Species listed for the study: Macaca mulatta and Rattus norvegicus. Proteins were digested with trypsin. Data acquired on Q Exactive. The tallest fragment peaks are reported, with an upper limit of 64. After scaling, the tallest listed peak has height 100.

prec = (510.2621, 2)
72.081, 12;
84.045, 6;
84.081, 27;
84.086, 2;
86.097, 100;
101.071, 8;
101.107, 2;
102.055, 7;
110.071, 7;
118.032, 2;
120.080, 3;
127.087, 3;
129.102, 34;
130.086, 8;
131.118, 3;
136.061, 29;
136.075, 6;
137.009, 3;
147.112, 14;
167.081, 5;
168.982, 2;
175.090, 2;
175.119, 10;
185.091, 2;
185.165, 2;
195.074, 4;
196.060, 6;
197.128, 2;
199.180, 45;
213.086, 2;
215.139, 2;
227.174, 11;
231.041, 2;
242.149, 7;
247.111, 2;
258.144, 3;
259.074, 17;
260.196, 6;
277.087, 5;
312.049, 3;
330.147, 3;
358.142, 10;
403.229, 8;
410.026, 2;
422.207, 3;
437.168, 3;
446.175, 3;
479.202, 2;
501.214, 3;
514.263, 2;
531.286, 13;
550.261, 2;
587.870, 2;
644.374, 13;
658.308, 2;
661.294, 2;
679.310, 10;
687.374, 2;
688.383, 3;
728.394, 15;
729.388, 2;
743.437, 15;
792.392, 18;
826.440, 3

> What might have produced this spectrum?
EM(+15.99)VIQVER - very strong, 99%

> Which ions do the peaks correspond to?
86.097 = imm(L/I) | 259.074 = b2-18 | 743.437 = y6 | 531.286 = y4 | 644.374 = y5 | 72.081 = imm(V) | 175.119 = y1 | 358.142 = b3-18 | 101.071 = imm(Q) | 403.229 = y3 | 102.055 = a1 | 84.045 = imm(E-18) | 277.087 = b2 | 213.086 = b2-64 | 514.263 = y4-17